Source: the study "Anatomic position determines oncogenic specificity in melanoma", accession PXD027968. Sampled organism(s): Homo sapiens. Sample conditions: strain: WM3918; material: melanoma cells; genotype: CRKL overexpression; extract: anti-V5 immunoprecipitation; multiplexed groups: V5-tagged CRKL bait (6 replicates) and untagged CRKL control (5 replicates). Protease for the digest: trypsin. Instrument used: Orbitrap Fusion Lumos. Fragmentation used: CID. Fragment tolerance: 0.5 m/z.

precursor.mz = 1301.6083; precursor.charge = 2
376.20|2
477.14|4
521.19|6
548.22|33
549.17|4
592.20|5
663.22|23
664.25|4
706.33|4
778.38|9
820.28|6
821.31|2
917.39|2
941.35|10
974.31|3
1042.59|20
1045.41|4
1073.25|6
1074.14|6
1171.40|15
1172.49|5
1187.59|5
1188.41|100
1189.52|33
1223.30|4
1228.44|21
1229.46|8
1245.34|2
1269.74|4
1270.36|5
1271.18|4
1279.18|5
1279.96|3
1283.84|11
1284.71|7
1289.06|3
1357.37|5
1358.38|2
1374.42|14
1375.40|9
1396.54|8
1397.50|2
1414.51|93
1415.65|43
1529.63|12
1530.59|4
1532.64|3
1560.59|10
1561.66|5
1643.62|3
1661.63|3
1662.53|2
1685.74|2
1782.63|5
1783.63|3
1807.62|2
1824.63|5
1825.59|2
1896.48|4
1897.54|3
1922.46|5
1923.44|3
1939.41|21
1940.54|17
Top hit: (tmt)-QYAND(-h2o)NGVDGEWTYDDATK(tmt)
Chance of being right: 75%
Neutral mass: 2601.202 Da
Ion assignments:
| m/z | ion |
|---|---|
| 376.20 | y1 |
| 477.14 | y2 |
| 548.22 | y3 |
| 663.22 | y4 |
| 778.38 | y5 |
| 941.35 | y6 |
| 1042.59 | y7 |
| 1228.44 | y8 |
| 1414.51 | y10 |
| 1529.63 | y11 |
| 1685.74 | y13 |
| 521.19 | b2 |
| 592.20 | b3 |
| 706.33 | b4 |
| 917.39 | b6 |
| 974.31 | b7 |
| 1073.25 | b8 |
| 1188.41 | b9 |
| 1245.34 | b10 |
| 1374.42 | b11 |
| 1560.59 | b12 |
| 1661.63 | b13 |
| 1824.63 | b14 |
| 1396.54 | y10-H2O |
| 1782.63 | y14-NH3 |
| 1171.40 | b9-NH3 |
| 1643.62 | b13-H2O |
| 1807.62 | b14-NH3 |
| 1045.41 | a8 |
| 1532.64 | a12 |
| 549.17 | y3 M+1 |
| 664.25 | y4 M+1 |
| 1172.49 | b9-NH3 M+1 |
| 1189.52 | b9 M+1 |
| 1229.46 | y8 M+1 |
| 1375.40 | b11 M+1 |
| 1415.65 | y10 M+1 |
| 1530.59 | y11 M+1 |
| 1561.66 | b12 M+1 |
| 1662.53 | b13 M+1 |
| 1783.63 | y14-NH3 M+1 |
| 1825.59 | b14 M+1 |